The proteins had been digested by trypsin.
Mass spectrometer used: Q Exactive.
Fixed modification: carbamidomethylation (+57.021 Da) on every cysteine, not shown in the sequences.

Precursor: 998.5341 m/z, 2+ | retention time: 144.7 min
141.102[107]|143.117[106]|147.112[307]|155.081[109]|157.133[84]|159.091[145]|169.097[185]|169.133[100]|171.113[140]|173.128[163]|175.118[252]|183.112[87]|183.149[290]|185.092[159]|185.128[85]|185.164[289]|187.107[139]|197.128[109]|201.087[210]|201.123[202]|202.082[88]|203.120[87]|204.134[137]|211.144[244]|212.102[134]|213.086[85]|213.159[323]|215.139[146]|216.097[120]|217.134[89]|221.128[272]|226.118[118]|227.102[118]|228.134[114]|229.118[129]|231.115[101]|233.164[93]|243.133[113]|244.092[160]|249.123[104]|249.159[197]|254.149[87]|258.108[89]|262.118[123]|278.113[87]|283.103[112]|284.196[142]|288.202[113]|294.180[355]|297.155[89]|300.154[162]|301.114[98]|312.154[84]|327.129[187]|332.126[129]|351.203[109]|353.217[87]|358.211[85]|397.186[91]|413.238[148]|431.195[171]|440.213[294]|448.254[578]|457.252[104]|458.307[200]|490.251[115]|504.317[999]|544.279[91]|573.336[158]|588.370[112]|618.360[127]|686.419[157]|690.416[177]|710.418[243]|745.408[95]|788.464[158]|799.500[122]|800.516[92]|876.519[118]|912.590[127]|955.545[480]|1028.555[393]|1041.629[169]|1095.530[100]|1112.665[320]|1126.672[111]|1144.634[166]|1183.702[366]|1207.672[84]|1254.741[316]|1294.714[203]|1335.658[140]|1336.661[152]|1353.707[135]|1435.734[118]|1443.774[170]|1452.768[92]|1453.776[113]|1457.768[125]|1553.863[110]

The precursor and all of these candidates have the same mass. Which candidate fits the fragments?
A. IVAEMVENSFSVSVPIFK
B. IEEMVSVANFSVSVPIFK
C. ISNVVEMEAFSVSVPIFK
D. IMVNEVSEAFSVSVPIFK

A
b and y ions with a match: 11 for A, 6 for B, 6 for C and 5 for D.

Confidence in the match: 90%
Ion assignments: 147.112 [y1], 185.164 [a2], 213.159 [b2], 284.196 [b3], 294.180 [y2], 300.154 [internal VAE], 332.126 [internal AEM], 358.211 [internal PIF], 413.238 [b4], 431.195 [internal VAEM], 504.317 [y4], 544.279 [b5], 690.416 [y6], 876.519 [y8], 1353.707 [y12], 1435.734 [y13-NH3], 1452.768 [y13], 1453.776 [y13 13C]